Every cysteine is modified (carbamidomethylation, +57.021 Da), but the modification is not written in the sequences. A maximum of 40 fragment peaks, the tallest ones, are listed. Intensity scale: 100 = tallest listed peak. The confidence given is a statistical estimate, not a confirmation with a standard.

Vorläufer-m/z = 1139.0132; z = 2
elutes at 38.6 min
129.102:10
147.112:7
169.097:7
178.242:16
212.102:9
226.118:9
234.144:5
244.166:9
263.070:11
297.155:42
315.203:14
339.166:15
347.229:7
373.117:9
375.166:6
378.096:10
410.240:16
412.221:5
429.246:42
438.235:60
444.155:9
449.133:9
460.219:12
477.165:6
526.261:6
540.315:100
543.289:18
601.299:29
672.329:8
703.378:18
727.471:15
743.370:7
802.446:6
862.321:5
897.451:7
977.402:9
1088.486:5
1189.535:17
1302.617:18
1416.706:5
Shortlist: {"VDM(ox)DAENALLTDTEAENPNAK": "99%"}
Modifications: oxidation on M3
Theoretical neutral mass: 2276.0114 Da
Precursor mass error: +0.2 ppm
Bond coverage: 10 of 20
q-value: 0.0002
Measured neutral mass: 2276.012 Da
Order not fixed by the main ion series: V1-D4, A5-A8, D12-E14, P18-A20
Fragment ions: y1-H2O = 129.102; y1 = 147.112; internal DM(ox)D = 378.096; y4-NH3 = 412.221; y4 = 429.246; internal DM(ox)DA = 449.133; b4 = 477.165; y5-NH3 = 526.261; y5 = 543.289; y6 = 672.329; y7 = 743.370; b8 = 862.321; b10 = 1088.486; b11 = 1189.535; y12 = 1302.617

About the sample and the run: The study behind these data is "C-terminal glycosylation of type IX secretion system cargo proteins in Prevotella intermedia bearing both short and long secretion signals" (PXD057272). Origin (species): Prevotella intermedia ATCC 25611 = DSM 20706. The proteins had been digested by trypsin. The instrument was Orbitrap Fusion Lumos.